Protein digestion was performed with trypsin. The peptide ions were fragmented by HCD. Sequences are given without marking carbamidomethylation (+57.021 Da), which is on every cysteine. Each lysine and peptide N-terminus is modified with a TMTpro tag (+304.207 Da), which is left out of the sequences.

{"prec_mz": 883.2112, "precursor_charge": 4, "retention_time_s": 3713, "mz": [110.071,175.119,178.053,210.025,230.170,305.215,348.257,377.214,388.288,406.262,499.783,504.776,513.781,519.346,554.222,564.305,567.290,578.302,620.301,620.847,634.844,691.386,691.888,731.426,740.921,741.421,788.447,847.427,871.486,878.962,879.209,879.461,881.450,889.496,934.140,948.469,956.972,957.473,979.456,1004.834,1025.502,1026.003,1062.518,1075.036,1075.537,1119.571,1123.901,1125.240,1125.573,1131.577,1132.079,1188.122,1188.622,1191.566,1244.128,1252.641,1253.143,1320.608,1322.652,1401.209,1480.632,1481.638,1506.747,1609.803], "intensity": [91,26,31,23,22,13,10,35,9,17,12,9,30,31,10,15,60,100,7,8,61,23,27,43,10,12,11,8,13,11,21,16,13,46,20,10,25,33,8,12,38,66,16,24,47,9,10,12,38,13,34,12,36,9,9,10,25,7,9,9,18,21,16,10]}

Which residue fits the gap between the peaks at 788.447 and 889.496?
The peaks are 101.049 apart, matching threonine (T) with residue mass 101.048.

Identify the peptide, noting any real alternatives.
TLPDGTHELIVHKCEENTNLQDTTR (secure)

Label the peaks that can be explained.
| m/z | ion |
|---|---|
| 175.119 | y1 +R |
| 377.214 | y3 +TT |
| 620.301 | y5 +QD |
| 847.427 | y7 +NL |
| 948.469 | y8 +T |
| 1062.518 | y9 +N |
| 1191.566 | y10 +E |
| 1320.608 | y11 +E |
| 1480.632 | y12 +C |
| 956.972 | y13^2 +K |
| 1025.502 | y14^2 +H |
| 1075.036 | y15^2 +V |
| 1131.577 | y16^2 +I |
| 1188.122 | y17^2 +L |
| 1252.641 | y18^2 +E |
| 406.262 | b1 +T |
| 519.346 | b2 +L |
| 731.426 | b4 +PD |
| 788.447 | b5 +G |
| 889.496 | b6 +T |
| 513.781 | b7^2 +H |
| 578.302 | b8^2 +E |
| 634.844 | b9^2 +L |
| 691.386 | b10^2 +I |
| 740.921 | b11^2 +V |
| 1244.128 | y18-NH3^2 |
| 871.486 | b6-H2O |
| 504.776 | b7-H2O^2 |
| 878.962 | prec-NH3^4 |
| 110.071 | immonium H |
| 305.215 | whole tag |
| 691.888 | b10^2 13C |
| 741.421 | b11^2 13C |
| 879.209 | prec-NH3^4 13C |
| 879.461 | prec-NH3^4 13C2 |
| 957.473 | y13^2 13C |
| 1026.003 | y14^2 13C |
| 1075.537 | y15^2 13C |
| 1253.143 | y18^2 13C |
| 1481.638 | y12 13C |

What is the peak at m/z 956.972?
m/z 956.972 = y13^2; the last 13 residues (KCEENTNLQDTTR), charge 2+.

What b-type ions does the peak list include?
b1, b2, b4, b5, b6, b7, b8, b9, b10 and b11.

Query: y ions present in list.
y1, y3, y5, y7, y8, y9, y10, y11, y12, y13, y14, y15, y16, y17 and y18.

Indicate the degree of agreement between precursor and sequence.
Referenced to the computed m/z of 883.2105, the error is +0.8 ppm.